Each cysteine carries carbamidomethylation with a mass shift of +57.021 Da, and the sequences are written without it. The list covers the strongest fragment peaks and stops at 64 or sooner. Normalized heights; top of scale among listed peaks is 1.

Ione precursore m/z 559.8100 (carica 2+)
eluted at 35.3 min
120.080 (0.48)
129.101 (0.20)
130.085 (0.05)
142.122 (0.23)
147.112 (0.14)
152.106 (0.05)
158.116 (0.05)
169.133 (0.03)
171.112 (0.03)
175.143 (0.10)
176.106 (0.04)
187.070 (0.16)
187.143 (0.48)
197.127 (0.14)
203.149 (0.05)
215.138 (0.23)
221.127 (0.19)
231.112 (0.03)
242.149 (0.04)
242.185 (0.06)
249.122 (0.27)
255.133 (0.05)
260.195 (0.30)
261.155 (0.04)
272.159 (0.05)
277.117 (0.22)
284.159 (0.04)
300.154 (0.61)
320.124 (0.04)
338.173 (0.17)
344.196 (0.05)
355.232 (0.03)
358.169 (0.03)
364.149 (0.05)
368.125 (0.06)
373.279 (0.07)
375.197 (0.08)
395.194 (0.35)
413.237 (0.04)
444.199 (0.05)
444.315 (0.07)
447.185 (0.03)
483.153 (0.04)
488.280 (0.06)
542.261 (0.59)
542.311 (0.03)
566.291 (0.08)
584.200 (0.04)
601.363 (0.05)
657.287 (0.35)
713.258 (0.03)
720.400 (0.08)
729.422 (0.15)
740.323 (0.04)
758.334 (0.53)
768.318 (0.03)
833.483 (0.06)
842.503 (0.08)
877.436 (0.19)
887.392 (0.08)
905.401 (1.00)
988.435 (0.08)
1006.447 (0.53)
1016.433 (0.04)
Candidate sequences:
1) FEIGAIINNK - secure
Modified residues: none
Calculated monoisotopic mass: 1117.6132 Da
Precursor mass error: -6.9 ppm
Share of listed intensity explained: 19%
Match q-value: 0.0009
Source protein: Uncharacterized protein (Fjoh_2359, A5FHC6)
Protein positions: 127-136
Organism: Flavobacterium johnsoniae
Neutral mass: 1117.605 Da
Annotated peaks:
120.080 (0.48) (Imm-F)
129.101 (0.20) (y1-H2O)
130.085 (0.05) (y1-NH3)
142.122 (0.23) (unassigned)
147.112 (0.14) (y1)
152.106 (0.05) (unassigned)
158.116 (0.05) (unassigned)
169.133 (0.03) (unassigned)
171.112 (0.03) (unassigned)
175.143 (0.10) (unassigned)
176.106 (0.04) (unassigned)
187.070 (0.16) (unassigned)
187.143 (0.48) (unassigned)
197.127 (0.14) (unassigned)
203.149 (0.05) (unassigned)
215.138 (0.23) (unassigned)
221.127 (0.19) (unassigned)
231.112 (0.03) (unassigned)
242.149 (0.04) (unassigned)
242.185 (0.06) (unassigned)
249.122 (0.27) (a2)
255.133 (0.05) (unassigned)
260.195 (0.30) (unassigned)
261.155 (0.04) (y2)
272.159 (0.05) (unassigned)
277.117 (0.22) (b2)
284.159 (0.04) (unassigned)
300.154 (0.61) (unassigned)
320.124 (0.04) (unassigned)
338.173 (0.17) (unassigned)
344.196 (0.05) (unassigned)
355.232 (0.03) (unassigned)
358.169 (0.03) (y3-NH3)
364.149 (0.05) (unassigned)
368.125 (0.06) (unassigned)
373.279 (0.07) (unassigned)
375.197 (0.08) (y3)
395.194 (0.35) (unassigned)
413.237 (0.04) (unassigned)
444.199 (0.05) (unassigned)
444.315 (0.07) (unassigned)
447.185 (0.03) (unassigned)
483.153 (0.04) (unassigned)
488.280 (0.06) (y4)
542.261 (0.59) (unassigned)
542.311 (0.03) (unassigned)
566.291 (0.08) (unassigned)
584.200 (0.04) (unassigned)
601.363 (0.05) (y5)
657.287 (0.35) (unassigned)
713.258 (0.03) (unassigned)
720.400 (0.08) (unassigned)
729.422 (0.15) (y7)
740.323 (0.04) (unassigned)
758.334 (0.53) (unassigned)
768.318 (0.03) (unassigned)
833.483 (0.06) (unassigned)
842.503 (0.08) (y8)
877.436 (0.19) (unassigned)
887.392 (0.08) (unassigned)
905.401 (1.00) (unassigned)
988.435 (0.08) (unassigned)
1006.447 (0.53) (unassigned)
1016.433 (0.04) (unassigned)

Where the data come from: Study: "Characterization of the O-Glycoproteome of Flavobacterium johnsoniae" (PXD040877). Biological source: Flavobacterium johnsoniae UW101. The sample: strain: UW101; material: soluble fraction; extract: SDS-PAGE gel bands, trypsin digest. Protease for the digest: trypsin. Recorded on Orbitrap Fusion Lumos.